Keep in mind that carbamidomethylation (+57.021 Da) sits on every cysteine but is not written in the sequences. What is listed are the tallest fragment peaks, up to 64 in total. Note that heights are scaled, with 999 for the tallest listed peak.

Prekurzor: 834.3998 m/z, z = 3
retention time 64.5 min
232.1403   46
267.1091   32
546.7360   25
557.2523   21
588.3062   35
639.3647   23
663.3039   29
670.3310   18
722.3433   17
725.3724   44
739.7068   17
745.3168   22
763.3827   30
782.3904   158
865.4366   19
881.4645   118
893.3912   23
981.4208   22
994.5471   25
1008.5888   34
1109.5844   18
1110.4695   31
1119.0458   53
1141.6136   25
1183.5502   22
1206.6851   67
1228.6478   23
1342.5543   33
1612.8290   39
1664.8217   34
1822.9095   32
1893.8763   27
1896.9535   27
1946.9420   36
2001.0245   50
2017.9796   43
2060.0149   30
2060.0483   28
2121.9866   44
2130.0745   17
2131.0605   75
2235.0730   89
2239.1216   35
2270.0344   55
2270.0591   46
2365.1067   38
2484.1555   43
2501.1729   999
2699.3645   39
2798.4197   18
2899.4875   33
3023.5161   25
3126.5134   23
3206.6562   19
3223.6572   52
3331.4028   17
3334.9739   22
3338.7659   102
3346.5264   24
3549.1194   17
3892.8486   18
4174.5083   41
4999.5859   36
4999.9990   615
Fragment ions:
232.1403: y2 +GR
588.3062: y5 +QID
725.3724: y6 +H
782.3904: y7 +G
881.4645: y8 +V
994.5471: y9 +I
1141.6136: y10 +F
1228.6478: y11 +S
1664.8217: y15
1893.8763: y17 +ND
2121.9866: y19 +DL
2235.0730: y20 +I
267.1091: b2 +HE
722.3433: b6
981.4208: b9 +DGS
1110.4695: b10 +E
2270.0344: b20
546.7360: b10-H2O++
1342.5543: b12-H2O
745.3168: b13-H2O++
2501.1729: parent
Best candidate: HEIDLNDGSEYSFIVGHQIDGR
Conf.: secure
Modifications: none
Molecular formula: C108H161N31O38
Calculated monoisotopic mass: 2500.1619 Da
Precursor error: +6.3 ppm
Intensity explained: 49%
Observed mass: 2500.178 Da
Order not fixed by the main ion series: H1-E2, D4-L5, G8-S9, Q18-D20, G21-R22

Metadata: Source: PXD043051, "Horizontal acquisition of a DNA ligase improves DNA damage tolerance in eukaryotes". The origin of the sample is Adineta vaga. Recorded for this sample: material: whole animal soluble protein extract. Digestion of the proteins employed trypsin. Instrument of acquisition: timsTOF Pro.